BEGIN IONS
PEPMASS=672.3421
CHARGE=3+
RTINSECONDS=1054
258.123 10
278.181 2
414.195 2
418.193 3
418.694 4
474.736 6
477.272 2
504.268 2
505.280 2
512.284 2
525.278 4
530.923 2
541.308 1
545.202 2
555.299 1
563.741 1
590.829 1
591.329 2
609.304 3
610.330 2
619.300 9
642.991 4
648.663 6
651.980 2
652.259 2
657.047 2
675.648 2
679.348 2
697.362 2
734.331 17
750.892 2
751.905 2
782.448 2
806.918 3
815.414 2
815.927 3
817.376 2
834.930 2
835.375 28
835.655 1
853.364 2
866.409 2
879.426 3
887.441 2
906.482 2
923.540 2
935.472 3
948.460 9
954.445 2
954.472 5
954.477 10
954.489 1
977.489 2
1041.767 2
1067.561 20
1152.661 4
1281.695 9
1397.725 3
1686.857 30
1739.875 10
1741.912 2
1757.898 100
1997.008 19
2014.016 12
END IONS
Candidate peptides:
  AWAGERPVSILTDDETVR - high, 99%
Formula: C87H139N25O30 | Source protein: biotin--[biotin carboxyl-carrier protein] ligase (Amuc_0205, B2UMA0) | Position in protein: 207-224 | Order taken from the database: R6-S9, D14-R18
Peak assignments: 1757.898 [y16+] | 1686.857 [y15+] | 835.375 [y7+] | 1067.561 [b10+] | 734.331 [y6+] | 258.123 [b2+] | 1739.875 [y16-H2O+] | 954.477 [b9+] | 948.460 [y8+] | 619.300 [y5+] | 1281.695 [b12+] | 648.663 [y17+++] | 474.736 [y8++] | 525.278 [b10-H2O++] | 806.918 [y14-NH3++] | 418.193 [y7++] | 750.892 [y13++] | 815.414 [y14++] | 591.329 [b11++ isotope] | 817.376 [y7-H2O+] | 834.930 [y15-H2O++] | 590.829 [b11++]

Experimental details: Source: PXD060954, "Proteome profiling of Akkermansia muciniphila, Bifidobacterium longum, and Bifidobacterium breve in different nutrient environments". The sample was taken from Akkermansia muciniphila ATCC BAA-835. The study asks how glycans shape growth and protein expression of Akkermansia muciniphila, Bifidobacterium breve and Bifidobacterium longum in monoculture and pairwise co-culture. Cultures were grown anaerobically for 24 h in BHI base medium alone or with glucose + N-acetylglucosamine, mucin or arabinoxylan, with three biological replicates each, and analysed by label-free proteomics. The sample: strain: ATCC BAA-835; treatment: monoculture; medium: BHI base medium; material: cell pellet; time: 24 h. Protein cleavage by trypsin. What were the spectra measured on? timsTOF Pro.